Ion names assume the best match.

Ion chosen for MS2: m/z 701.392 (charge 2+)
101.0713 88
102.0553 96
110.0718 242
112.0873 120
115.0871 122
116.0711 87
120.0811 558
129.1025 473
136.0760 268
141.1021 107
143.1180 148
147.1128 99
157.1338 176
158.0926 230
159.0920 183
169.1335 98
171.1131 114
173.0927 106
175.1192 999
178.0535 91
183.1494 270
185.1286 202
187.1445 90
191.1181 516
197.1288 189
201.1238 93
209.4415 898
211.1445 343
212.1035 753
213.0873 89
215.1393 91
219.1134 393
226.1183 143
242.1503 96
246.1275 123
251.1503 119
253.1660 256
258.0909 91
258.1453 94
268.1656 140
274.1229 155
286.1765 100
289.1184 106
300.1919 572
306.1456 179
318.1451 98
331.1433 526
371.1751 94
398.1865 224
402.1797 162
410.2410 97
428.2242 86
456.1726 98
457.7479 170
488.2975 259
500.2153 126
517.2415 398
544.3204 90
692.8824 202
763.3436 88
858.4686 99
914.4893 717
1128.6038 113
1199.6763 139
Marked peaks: y1 = 175.1192, y8 = 914.4893, imm F = 120.0811, a2 = 191.1181, b2 = 219.1134, b4 = 488.2975, y1-NH3 = 158.0926, p-NH3 2+ = 692.8824, y8 2+ = 457.7479, imm R-NH3 = 112.0873, b10 = 1128.6038, b7 = 858.4686, int. PC(cam)I = 371.1751, y5 = 544.3204, y4-NH3 = 428.2242
Top hit: AFLRPC(cam)IVNGVR - likely
Neutral mass: 1400.769 Da

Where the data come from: The sample was sourced from Macrostomum lignano. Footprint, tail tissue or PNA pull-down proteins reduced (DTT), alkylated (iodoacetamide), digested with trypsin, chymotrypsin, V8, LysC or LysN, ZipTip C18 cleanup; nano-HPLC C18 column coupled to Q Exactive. Recorded for this sample: strain: DV1. Proteolytic enzyme: trypsin. Instrument = Q Exactive; fragmentation = HCD.